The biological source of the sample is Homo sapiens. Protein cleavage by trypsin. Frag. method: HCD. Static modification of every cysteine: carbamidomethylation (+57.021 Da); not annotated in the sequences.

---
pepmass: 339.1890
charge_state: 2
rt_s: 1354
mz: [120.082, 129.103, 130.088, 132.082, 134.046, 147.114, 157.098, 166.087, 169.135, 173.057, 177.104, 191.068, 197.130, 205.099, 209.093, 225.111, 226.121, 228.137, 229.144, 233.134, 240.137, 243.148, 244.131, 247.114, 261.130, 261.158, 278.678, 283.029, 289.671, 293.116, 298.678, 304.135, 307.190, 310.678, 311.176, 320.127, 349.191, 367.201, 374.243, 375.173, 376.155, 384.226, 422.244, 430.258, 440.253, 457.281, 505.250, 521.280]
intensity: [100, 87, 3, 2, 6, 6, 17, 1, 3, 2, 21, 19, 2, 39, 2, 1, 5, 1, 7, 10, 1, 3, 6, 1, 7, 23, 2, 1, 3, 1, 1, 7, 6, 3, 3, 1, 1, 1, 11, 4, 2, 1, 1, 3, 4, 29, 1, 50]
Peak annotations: 147.11 y1 | 261.16 y2 | 374.24 y3 | 521.28 y4 | 310.68 y5²⁺ | 157.10 b2 | 304.14 b3 | 130.09 y1-NH3 | 243.15 y2-H2O | 244.13 y2-NH3 | 457.28 y4-CH4SO | 278.68 y5-CH4SO²⁺ | 240.14 b3-CH4SO | 129.10 a2 | 307.19 p-CH4SO²⁺ | 228.14 int. IN | 233.13 int. M[Oxidation]I-CO | 247.11 int. VM[Oxidation] | 261.13 int. M[Oxidation]I | 375.17 int. M[Oxidation]IN
Possible sequences:
1) GVM[Oxidation]INK (confidence 0.99)
Precursor mass error: +8.3 ppm
Intensity explained: 54%
Backbone bonds with an ion: 5 of 5
Protein match: T-complex protein 1 subunit gamma (CCT3, P49368)
Protein positions: 217-222
Species: Homo sapiens
Observed mass: 676.363 Da
Order not fixed by the main ion series: none